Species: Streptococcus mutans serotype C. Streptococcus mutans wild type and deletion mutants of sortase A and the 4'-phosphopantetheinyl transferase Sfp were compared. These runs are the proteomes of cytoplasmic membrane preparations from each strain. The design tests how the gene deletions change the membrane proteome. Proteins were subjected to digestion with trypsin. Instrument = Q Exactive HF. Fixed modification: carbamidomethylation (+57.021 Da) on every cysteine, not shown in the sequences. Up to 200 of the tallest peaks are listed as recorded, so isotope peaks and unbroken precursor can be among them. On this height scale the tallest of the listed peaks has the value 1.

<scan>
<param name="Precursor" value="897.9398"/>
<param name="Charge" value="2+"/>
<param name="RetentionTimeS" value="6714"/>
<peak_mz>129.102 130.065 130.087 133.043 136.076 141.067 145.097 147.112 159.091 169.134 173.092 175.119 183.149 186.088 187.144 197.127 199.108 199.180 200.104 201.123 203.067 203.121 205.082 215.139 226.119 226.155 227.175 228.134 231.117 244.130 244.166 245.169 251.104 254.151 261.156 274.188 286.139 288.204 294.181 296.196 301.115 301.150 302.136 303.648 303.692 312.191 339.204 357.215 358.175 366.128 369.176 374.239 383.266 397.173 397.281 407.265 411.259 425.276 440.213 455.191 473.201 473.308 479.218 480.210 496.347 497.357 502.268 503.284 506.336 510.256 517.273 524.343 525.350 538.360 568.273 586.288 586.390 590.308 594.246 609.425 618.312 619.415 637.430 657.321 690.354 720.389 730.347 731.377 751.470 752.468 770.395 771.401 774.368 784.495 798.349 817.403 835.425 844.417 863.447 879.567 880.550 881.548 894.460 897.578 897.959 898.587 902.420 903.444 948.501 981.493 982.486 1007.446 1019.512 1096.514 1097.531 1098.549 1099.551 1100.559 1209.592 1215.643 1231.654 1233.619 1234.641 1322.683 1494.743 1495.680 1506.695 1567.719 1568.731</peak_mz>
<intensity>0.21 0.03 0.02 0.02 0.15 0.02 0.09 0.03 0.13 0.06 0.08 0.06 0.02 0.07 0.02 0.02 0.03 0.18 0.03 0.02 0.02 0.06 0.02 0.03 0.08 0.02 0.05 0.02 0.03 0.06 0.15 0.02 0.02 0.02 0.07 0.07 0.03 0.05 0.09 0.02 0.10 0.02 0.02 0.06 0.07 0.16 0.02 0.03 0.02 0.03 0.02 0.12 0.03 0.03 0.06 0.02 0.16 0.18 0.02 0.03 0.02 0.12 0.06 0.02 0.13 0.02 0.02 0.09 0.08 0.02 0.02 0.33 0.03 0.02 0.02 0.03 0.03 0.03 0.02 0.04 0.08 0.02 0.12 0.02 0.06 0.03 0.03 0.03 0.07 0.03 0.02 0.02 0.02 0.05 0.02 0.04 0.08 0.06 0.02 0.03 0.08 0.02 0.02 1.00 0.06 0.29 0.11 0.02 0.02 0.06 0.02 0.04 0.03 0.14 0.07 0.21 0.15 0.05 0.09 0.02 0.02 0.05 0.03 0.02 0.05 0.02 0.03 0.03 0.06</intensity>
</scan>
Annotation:
y2 +DA: 205.082
y5 +KLG: 503.284
y6 +D: 618.312
y8 +YL: 894.460
y9 +S: 981.493
y10 +D: 1096.514
y11 +I: 1209.592
y12 +L: 1322.683
y14 +GD: 1494.743
b2 +TA: 173.092
b3 +Q: 301.150
b4 +G: 358.175
b5 +D: 473.201
b6 +L: 586.288
b5-H2O: 455.191
b6-H2O: 568.273
b16-H2O++: 844.417
a2: 145.097
immonium Y: 136.076
Suggested sequence: TAQGDLIDSYLDKLGDA (99%)
Mods: none
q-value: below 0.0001
Species: Streptococcus mutans
Observed mass: 1793.865 Da
Order taken from the database: T1-A2, Y10-L11, K13-G15, D16-A17